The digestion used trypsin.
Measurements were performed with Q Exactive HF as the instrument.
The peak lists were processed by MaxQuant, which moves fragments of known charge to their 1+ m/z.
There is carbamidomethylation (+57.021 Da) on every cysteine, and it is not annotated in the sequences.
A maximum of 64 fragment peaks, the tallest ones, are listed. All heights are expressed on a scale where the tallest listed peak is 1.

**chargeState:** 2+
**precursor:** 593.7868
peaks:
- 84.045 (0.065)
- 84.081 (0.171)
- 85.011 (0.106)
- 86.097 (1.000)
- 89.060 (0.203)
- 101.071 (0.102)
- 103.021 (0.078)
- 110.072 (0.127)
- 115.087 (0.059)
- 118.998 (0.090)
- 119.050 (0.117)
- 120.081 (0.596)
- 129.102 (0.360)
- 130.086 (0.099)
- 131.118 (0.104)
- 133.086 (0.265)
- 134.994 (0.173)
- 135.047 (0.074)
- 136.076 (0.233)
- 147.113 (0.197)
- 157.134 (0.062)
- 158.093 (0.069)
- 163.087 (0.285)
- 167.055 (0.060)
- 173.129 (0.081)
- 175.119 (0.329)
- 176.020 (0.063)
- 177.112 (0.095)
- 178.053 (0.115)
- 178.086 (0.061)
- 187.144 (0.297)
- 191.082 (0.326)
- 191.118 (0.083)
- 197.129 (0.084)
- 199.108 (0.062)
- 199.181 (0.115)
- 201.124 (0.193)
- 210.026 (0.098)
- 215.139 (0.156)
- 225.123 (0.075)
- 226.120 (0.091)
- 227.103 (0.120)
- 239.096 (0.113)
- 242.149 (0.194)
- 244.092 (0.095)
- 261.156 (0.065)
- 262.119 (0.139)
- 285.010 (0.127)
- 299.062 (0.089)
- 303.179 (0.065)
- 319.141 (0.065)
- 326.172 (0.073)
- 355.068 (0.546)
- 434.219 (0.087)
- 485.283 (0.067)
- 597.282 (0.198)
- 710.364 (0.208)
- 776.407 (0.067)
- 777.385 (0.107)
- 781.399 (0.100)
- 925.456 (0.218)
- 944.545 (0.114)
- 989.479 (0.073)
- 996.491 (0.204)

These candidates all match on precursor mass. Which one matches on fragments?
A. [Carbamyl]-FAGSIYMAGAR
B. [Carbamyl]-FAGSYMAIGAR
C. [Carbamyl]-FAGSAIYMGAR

(C)
The b and y ion matches total 8 for A, 8 for B and 11 for C.

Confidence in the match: probable
Fragment annotation: 86.097 L/I immonium | 120.081 F immonium | 175.119 y1 | 191.082 b1 | 163.087 a1 | 136.076 Y immonium | 925.456 y9 | 710.364 y6 | 996.491 y10 | 597.282 y5 | 262.119 b2 | 781.399 y7 | 434.219 y4 | 158.093 y1-NH3 | 303.179 y3 | 319.141 b3